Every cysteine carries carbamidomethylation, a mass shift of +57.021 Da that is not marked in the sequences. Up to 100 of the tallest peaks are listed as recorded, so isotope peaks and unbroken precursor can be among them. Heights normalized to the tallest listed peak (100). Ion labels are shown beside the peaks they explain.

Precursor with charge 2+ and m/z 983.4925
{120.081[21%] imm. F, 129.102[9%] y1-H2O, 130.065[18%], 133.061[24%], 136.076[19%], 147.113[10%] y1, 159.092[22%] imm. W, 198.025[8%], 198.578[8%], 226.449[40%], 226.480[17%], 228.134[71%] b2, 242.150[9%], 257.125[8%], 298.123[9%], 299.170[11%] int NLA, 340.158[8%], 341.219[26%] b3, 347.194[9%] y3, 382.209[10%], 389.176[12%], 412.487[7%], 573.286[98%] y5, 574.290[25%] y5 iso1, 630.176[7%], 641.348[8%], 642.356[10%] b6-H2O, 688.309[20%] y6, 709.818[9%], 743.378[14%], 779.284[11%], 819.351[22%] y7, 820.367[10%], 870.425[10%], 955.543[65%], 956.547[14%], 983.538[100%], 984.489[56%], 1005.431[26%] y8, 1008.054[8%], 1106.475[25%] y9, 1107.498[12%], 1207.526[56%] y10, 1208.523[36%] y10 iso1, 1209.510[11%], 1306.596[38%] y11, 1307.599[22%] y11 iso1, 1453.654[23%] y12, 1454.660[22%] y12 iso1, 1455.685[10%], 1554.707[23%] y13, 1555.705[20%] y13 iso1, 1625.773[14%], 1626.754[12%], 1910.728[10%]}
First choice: LNLATFVTTWMDPEAEK, probability 0.90
Modifications: none
Precursor neutral mass: 1964.970 Da
Stretches of unproven order: L1-N2, P13-E14, A15-E16

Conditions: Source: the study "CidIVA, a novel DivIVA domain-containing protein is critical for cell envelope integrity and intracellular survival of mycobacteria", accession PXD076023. Experimental condition: organism: Mycobacterium smegmatis; material: cell lysate immunoprecipitate; treatment: anti-FLAG pull-down; time: 12 h growth. Peptides were generated by digestion with trypsin. Fragment spectra were generated by HCD and measured on orbitrap.